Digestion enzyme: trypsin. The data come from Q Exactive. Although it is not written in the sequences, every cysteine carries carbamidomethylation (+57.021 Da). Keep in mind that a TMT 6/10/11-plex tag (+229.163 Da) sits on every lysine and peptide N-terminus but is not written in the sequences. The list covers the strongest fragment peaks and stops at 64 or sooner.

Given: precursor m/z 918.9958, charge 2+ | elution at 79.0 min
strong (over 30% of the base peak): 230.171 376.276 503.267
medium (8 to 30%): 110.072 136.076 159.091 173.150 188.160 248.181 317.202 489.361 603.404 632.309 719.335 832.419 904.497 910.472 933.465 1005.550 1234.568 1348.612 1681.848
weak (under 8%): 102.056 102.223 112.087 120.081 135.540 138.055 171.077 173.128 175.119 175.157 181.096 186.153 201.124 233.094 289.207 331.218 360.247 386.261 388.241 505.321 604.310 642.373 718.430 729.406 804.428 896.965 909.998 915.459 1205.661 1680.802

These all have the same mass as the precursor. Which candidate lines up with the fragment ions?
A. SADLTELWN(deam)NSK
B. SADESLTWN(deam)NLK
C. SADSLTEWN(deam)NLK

Result: B, SADESLTWN(deam)NLK. b and y ions matched to peaks: 4 for A, 16 for B and 12 for C.

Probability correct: 0.99
Ion assignments: 102.056 imm. E, 159.091 imm. W, 173.128 int SL-CO, 201.124 int SL, 230.171 whole tag, 289.207 a1, 317.202 b1, 360.247 a2, 376.276 y1, 388.241 b2, 489.361 y2, 503.267 b3, 603.404 y3, 604.310 a4, 632.309 b4, 718.430 y4, 719.335 b5, 804.428 a6, 832.419 b6, 904.497 y5, 909.998 p-H2O 2+, 910.472 p-NH3 2+, 915.459 b7-H2O, 933.465 b7, 1005.550 y6, 1205.661 y8, 1234.568 b9, 1348.612 b10